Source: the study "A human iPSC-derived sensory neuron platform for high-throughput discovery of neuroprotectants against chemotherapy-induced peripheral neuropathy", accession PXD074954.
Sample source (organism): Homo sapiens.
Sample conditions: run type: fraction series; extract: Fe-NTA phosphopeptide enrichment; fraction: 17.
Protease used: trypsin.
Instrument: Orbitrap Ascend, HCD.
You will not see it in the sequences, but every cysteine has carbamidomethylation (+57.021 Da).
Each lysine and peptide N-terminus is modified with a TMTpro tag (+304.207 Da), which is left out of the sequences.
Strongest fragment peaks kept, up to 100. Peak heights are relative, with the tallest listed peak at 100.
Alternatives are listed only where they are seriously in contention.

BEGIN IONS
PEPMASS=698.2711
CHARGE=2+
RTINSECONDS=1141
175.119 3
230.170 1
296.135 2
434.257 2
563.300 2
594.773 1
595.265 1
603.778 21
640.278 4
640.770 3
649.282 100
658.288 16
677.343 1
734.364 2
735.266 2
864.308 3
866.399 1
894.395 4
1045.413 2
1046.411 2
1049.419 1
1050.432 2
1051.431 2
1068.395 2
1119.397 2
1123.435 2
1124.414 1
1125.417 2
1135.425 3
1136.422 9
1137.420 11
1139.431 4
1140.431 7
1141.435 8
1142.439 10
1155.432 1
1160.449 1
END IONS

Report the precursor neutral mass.
1394.528 Da = 2 × (m/z − 1.00728).

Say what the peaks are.
y1 +R: 175.119
b1 +E: 434.257
b2 +E: 563.300
b3 +N: 677.343
b4 +G: 734.364
b5 +C: 894.395
y6-H3PO4: 735.266
y7-H3PO4: 864.308
a5: 866.399
p-H3PO4^2: 649.282

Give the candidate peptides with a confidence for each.
EENGCCS(ph)R
How sure: secure, 99%

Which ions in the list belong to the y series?
y1.

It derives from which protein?
N-alpha-acetyltransferase 38, NatC auxiliary subunit (NAA38, Q9BRA0), residues 12 to 19.

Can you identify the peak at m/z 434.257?
m/z 434.257 corresponds to b1, i.e. the first residue (E), charge 1+.